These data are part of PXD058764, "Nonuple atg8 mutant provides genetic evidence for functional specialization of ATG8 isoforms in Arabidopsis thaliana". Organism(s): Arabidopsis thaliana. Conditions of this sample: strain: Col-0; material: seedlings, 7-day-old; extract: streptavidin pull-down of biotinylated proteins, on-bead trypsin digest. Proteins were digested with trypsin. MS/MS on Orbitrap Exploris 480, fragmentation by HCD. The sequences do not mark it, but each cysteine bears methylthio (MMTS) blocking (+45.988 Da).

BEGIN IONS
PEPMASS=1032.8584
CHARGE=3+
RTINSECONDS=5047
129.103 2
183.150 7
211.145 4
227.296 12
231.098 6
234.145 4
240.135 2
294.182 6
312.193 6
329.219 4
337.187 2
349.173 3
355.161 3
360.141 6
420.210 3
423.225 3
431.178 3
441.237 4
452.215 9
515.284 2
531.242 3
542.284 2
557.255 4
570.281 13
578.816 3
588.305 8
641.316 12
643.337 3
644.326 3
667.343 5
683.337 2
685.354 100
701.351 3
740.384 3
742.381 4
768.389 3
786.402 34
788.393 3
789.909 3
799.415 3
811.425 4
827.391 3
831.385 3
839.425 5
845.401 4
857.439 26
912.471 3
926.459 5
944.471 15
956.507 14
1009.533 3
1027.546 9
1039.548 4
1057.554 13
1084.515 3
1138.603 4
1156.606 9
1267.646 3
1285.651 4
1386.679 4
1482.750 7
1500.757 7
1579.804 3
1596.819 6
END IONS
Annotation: 129.10 is y1-H2O | 183.15 is int. PI-CO | 211.15 is int. PI | 231.10 is int. TE | 234.15 is y2 | 240.14 is b3-H2O | 294.18 is int. PIT-H2O | 312.19 is int. PIT | 337.19 is int. PPAA | 349.17 is y3 | 355.16 is int. PAAD | 360.14 is int. TEE | 420.21 is y4 | 431.18 is int. TEEA | 441.24 is int. PITE | 452.22 is int. PPAAD | 515.28 is b6 | 570.28 is int. PITEE | 588.31 is y6 | 641.32 is int. PITEEA | 644.33 is b7 | 667.34 is y7-H2O | 683.34 is b8-H2O | 685.35 is y7 | 701.35 is b8 | 768.39 is y8-H2O | 786.40 is y8 | 789.91 is y16-H2O 2+ | 827.39 is b10-H2O | 839.43 is y9-H2O | 845.40 is b10 | 857.44 is y9 | 926.46 is b11-H2O | 944.47 is b11 | 956.51 is y10 | 1009.53 is y11-H2O | 1027.55 is y11 | 1039.55 is b12-H2O | 1057.55 is b12 | 1138.60 is b13-H2O | 1267.65 is b14-H2O | 1386.68 is y14 | 1482.75 is b17-H2O | 1500.76 is b17 | 1579.80 is b18-H2O | 1596.82 is y16
Match: ISGVSAEGSGVIVEGSAPITEEAVATPPAADSK
Reliability: almost certain, 99%
Mods: none | Elemental formula: C132H218N34O51 | Calculated monoisotopic mass: 3095.5510 Da | Mass error: +0.8 ppm | Explained intensity: 85% | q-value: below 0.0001 | Order not fixed by the main ion series: I1-A6, S9-G10, V13-A17, P18-I19, T20-E22, P28-A29, S32-K33